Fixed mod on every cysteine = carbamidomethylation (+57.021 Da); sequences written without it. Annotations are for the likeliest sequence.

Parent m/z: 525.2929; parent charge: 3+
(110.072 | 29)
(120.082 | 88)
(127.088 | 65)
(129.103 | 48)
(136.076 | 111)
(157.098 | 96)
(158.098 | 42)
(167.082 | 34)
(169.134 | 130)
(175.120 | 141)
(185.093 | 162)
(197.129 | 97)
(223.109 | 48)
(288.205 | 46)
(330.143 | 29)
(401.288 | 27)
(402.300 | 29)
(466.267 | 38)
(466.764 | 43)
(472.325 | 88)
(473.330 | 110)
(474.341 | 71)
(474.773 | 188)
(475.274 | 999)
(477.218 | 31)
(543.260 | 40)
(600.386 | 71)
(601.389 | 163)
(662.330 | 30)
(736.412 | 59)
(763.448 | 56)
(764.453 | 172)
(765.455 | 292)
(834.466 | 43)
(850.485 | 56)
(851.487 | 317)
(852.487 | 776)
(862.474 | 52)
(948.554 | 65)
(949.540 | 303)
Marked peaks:
ion	m/z
y7	763.448
y1-H2O	129.103
y8	834.466
Possible peptides:
* AAGAQGRAGAPVPEPPK - 0.45
* TICTKGKNTPVPEK selected as M+1 - 0.15
Neutral mass: 1572.857 Da

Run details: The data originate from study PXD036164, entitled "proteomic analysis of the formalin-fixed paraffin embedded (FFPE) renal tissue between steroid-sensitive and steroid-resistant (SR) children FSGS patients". Biological source: Homo sapiens. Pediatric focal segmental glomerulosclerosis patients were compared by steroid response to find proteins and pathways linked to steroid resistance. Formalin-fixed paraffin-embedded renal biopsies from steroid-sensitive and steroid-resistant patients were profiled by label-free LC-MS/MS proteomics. The proteins had been digested by trypsin. Mass spectrometer: Q Exactive HF. Fragmentation method: HCD.